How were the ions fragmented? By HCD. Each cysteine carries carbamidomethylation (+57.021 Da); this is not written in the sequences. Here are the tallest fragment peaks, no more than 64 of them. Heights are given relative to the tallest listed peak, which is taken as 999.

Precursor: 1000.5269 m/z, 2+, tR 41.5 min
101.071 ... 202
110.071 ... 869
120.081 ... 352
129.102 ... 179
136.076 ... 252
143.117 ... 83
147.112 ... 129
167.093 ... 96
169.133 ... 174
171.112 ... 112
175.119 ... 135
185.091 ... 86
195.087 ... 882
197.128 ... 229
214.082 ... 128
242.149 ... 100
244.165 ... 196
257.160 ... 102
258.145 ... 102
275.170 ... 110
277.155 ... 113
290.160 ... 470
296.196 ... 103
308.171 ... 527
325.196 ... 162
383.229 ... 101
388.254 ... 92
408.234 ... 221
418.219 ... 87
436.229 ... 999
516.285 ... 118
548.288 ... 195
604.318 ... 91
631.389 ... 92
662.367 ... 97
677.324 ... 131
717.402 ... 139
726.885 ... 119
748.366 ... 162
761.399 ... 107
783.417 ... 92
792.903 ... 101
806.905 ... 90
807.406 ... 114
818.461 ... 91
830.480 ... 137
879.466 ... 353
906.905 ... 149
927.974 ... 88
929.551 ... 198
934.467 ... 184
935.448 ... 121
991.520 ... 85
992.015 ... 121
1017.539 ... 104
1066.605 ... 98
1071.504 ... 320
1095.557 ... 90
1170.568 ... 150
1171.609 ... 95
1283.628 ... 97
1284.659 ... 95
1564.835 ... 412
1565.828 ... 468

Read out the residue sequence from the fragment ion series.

Precursor m/z 1000.5269 at 2+ works out to 1999.039 Da neutral mass.

y series (read from the C-terminus; start 19.018, water plus a proton):
y1 147.112: +128.094 = K
y2 275.170: +128.058 = Q
y3 388.254: +113.084 = L/I
y4 548.288: +160.034 = C(+57.02)
y5 677.324: +129.036 = E
y6 748.366: +71.042 = A
y8 1071.504: +323.138 = a gap, perhaps H + W
y9 1170.568: +99.064 = V
y(n) 1564.835: +394.267 = an unread stretch
Whole peptide (MH+) minus the last y ion: 435.21 = an unread stretch

With a proton (1.007) as the starting point, the b ladder from the N-terminus reads:
b2 195.087: +194.080 = a gap, perhaps G + H
b3 308.171: +113.084 = L/I
b4 436.229: +128.058 = Q
b6 604.318: +168.089 = a gap, perhaps A + P
b7 717.402: +113.084 = L/I
b8 830.480: +113.078 = L/I
b9 929.551: +99.071 = V
b10 1066.605: +137.054 = H

From b 1066.605, y 748.366 and the neutral mass: 186.08 = W

That gives {194.080}LQ{168.089}LLVHWAECLQK; these steps do not settle the rest. L stands for leucine or isoleucine, which have the same mass.

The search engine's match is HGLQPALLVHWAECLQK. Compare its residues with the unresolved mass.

HG weighs 194.080, for the gap of 194.080.
PA weighs 168.090, for the gap of 168.089.
Its calculated mass is 1999.046 Da, and the precursor gives 1999.039.

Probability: 99%
Fragment ions:
101.07  Imm-Q
110.07  Imm-H
129.10  y1-H2O
143.12  GL-CO internal
147.11  y1
167.09  a2
171.11  GL internal
195.09  b2
242.15  LQ internal
257.16  y2-H2O
258.15  y2-NH3
275.17  y2
290.16  b3-H2O
308.17  b3
388.25  y3
408.23  a4
418.22  b4-H2O
436.23  b4
548.29  y4
604.32  b6
631.39  PALLVH internal
662.37  b12^2
677.32  y5
717.40  b7
726.89  b13^2
748.37  y6
806.91  b14^2
807.41  b14^2 M+1
830.48  b8
929.55  b9
991.52  p-H2O^2
992.02  p-NH3^2
1066.61  b10
1071.50  y8
1170.57  y9
1564.84  y13
1565.83  y13 M+1